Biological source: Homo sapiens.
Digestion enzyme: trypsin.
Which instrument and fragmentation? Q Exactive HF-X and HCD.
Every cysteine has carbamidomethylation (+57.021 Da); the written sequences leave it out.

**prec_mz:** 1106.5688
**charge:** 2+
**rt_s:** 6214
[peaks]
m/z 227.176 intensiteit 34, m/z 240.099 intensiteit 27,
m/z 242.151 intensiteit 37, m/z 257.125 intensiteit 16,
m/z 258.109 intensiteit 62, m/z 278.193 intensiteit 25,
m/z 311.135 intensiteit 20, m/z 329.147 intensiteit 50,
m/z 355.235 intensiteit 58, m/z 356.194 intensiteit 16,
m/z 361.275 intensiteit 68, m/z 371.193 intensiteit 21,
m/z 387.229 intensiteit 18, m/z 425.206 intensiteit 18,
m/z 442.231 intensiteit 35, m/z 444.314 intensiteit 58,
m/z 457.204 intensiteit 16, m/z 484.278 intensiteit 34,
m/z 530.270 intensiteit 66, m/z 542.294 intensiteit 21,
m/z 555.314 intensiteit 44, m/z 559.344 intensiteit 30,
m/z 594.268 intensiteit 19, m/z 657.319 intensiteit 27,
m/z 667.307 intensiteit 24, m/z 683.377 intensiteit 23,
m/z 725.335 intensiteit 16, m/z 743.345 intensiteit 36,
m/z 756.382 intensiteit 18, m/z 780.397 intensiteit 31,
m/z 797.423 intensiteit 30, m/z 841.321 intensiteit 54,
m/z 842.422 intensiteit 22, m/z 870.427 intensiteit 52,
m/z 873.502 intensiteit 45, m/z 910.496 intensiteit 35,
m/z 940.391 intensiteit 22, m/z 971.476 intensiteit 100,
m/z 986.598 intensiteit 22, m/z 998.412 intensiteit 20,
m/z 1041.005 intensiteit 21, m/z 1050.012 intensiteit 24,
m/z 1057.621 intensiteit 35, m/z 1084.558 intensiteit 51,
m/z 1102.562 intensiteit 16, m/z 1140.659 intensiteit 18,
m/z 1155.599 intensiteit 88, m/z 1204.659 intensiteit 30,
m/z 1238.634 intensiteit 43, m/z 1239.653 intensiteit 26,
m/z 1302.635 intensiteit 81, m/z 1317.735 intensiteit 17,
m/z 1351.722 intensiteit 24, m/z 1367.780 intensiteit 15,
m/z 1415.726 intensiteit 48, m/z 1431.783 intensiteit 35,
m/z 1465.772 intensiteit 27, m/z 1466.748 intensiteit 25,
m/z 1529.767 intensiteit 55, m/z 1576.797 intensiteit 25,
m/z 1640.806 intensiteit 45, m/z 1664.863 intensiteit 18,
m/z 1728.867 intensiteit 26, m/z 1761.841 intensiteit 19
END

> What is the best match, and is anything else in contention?
ILQEAQNLM[Oxidation]ALTNVDT[Phospho]PLK[Label:2H(4)]
Assignment confidence: near certain, 99%
Alternatives: -

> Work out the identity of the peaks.
361.275 (y_3), 542.294 (y_4), 657.319 (y_5), 756.382 (y_6), 870.427 (y_7), 971.476 (y_8), 1084.558 (y_9), 1155.599 (y_10), 1302.635 (y_11), 1415.726 (y_12), 1529.767 (y_13), 1728.867 (y_15), 1050.012 (y_18^2+), 227.176 (b_2), 355.235 (b_3), 484.278 (b_4), 555.314 (b_5), 683.377 (b_6), 797.423 (b_7), 910.496 (b_8), 444.314 (y_4-H3PO4), 559.344 (y_5-H3PO4), 873.502 (y_8-H3PO4), 986.598 (y_9-H3PO4), 1057.621 (y_10-H3PO4), 1204.659 (y_11-H3PO4), 1238.634 (y_11-CH4SO), 1317.735 (y_12-H3PO4), 1351.722 (y_12-CH4SO), 1431.783 (y_13-H3PO4), 1465.772 (y_13-CH4SO), 1640.806 (y_14-NH3), 1664.863 (y_15-CH4SO), 1041.005 (y_18-H2O^2+), 780.397 (b_7-NH3), 240.099 (internal-QE-H2O), 242.151 (internal-LQ), 258.109 (internal-QE), 311.135 (internal-QEA-H2O), 329.147 (internal-QEA), 356.194 (internal-QNL), 371.193 (internal-LQE), 442.231 (internal-LQEA), 457.204 (internal-QEAQ)

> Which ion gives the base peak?
That peak, m/z 971.476, is y_8: the last 8 residues (TNVDTPLK), charge 1+.

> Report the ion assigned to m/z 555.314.
Identity of m/z 555.314: b_5 - the first 5 residues (ILQEA), charge 1+.

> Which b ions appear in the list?
b2, b3, b4, b5, b6, b7 and b8.

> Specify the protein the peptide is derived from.
Cell division cycle 5-like protein (CDC5L, Q99459), residues 362 to 380.